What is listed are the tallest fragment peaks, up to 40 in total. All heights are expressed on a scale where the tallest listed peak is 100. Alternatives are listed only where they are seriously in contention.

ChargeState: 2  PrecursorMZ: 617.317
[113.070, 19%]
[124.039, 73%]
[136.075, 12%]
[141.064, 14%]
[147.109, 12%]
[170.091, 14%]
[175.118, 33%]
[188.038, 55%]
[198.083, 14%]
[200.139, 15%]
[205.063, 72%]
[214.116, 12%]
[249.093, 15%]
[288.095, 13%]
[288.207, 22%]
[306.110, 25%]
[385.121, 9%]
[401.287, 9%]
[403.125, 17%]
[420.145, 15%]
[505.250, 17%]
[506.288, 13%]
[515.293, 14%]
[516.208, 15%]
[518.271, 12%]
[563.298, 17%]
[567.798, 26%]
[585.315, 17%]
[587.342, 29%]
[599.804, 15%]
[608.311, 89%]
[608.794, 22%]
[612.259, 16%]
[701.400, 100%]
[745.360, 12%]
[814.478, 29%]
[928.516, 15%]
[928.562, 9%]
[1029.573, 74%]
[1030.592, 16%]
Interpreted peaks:
y1 +R 175.118
y2 +L 288.207
y3 +L 401.287
y5 +DA 587.342
y6 +N 701.400
y7 +I 814.478
y8 +N 928.516
y9 +T 1029.573
y9(2+) 515.293
b2 +GM(ox) 205.063
b3 +T 306.110
y9-H2O(2+) 506.288
b2-CH4SO 141.064
b4-NH3 403.125
b5-NH3 516.208
precursor-CH4SO(2+) 585.315
precursor-H2O(2+) 608.311
precursor-NH3(2+) 608.794
Candidate: GM(ox)TNINDALLR, 0.99
Mods: oxidation on M2
Elemental formula: C50H88N16O18S
Monoisotopic mass: 1232.6183 Da
Backbone bonds with an ion: 8 of 10
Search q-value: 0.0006
Order not shown by the fragments: G1-M2, D7-A8

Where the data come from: Proteins were cut into peptides with trypsin. These are HCD spectra.